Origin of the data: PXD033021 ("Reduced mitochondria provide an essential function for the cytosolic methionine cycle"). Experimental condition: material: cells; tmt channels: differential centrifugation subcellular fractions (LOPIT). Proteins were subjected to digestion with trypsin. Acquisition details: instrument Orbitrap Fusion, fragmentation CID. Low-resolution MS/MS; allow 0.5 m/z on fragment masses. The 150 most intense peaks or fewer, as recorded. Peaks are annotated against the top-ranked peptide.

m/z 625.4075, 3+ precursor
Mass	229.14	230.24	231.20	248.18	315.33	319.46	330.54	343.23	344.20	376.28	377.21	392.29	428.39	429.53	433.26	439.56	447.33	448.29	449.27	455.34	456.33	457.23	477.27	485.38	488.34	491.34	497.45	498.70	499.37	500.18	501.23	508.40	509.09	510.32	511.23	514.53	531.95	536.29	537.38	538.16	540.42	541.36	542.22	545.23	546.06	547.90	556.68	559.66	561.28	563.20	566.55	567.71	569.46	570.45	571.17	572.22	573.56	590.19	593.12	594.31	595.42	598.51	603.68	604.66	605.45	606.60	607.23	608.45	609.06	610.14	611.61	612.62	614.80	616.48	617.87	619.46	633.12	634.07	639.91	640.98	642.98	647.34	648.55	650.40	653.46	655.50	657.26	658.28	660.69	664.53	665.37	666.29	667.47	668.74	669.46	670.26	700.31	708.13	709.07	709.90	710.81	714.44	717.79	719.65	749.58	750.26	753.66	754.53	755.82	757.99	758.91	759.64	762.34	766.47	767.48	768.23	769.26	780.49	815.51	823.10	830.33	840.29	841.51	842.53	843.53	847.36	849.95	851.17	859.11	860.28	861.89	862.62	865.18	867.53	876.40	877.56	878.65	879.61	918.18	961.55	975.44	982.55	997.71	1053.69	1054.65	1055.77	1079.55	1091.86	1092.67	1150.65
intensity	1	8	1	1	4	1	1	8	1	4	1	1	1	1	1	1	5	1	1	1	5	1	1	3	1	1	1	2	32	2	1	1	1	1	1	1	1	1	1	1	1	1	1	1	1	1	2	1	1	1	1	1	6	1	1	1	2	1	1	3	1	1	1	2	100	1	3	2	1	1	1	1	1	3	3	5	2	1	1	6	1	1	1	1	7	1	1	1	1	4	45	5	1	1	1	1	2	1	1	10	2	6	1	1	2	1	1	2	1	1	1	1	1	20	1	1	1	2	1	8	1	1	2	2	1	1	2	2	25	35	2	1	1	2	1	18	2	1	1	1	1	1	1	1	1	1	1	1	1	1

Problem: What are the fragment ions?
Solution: y1 +K[TMT6plex] = 376.28, y2 +A = 447.33, y3 +F = 594.31, y4 +A = 665.37, y6 +PD = 877.56, y7++ +K[TMT6plex] = 617.87, y8++ +A = 653.46, y9++ +L = 709.90, y10++ +I = 766.47, b1 +[TMT6plex]-I = 343.23, b2 +I = 456.33, b3 +L = 569.46, b5++ +AK[TMT6plex] = 499.37, b7++ +PD = 605.45, b8++ +A = 640.98, b9++ +F = 714.44, a1 = 315.33, parent-H2O+++ = 619.46, y1 isotope = 377.21, y2 isotope = 448.29, b2 isotope = 457.23, b3 isotope = 570.45, y3 isotope = 595.42, y4 isotope = 666.29, y6 isotope = 878.65

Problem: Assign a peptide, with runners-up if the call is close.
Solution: [TMT6plex]-IILAK[TMT6plex]PDAFAK[TMT6plex]
Confidence in the match: 99%

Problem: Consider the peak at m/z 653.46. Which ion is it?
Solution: That peak, m/z 653.46, is y8++: the last 8 residues (AKPDAFAK), charge 2+.

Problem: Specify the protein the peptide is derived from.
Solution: UTP--glucose-1-phosphate uridylyltransferase (PAPYR_4416, A0ABQ8UMH6), residues 712 to 722.